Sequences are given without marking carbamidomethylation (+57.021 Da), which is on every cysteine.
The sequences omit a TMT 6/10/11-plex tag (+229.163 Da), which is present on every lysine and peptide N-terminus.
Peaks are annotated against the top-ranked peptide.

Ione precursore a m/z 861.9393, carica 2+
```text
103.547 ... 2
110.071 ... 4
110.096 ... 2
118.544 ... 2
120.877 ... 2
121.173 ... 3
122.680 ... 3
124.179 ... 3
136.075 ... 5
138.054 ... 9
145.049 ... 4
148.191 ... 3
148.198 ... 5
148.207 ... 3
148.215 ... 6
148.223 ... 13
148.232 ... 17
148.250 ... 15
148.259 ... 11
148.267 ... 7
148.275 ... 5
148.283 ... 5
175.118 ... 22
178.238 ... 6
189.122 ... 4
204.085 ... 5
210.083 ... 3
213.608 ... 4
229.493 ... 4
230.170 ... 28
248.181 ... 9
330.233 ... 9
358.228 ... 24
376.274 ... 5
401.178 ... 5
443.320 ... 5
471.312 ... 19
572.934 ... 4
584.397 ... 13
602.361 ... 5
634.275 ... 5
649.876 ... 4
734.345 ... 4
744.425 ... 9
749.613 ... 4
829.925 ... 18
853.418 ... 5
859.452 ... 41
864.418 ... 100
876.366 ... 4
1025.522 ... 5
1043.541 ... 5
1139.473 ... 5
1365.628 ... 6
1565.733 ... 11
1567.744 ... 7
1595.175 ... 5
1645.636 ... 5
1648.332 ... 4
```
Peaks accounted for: y1 +R 175.118, y7 864.418, y9 +CD 1139.473, b1 +Q 358.228, b2 +L 471.312, b3 +I 584.397, b4 +C 744.425, b5 +D 859.452, b7 +PS 1043.541, y3-NH3 401.178, b7-H2O 1025.522, a1 330.233, a2 443.320, p-NH3 2+ 853.418, immonium Y 136.075, whole tag 230.170
Interpretation: QLICDPSYVQDR [almost certain]
Monoisotopic mass: 1721.8610 Da | Precursor error: +1.8 ppm | Intensity explained: 55% | Bonds covered: 7 of 11 | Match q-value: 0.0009 | Stretches of unproven order: P6-S7, Y8-D11

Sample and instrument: The sample comes from Felis catus. Experimental condition: material: kidney cortex. Digest: trypsin. Run on Orbitrap Fusion Lumos.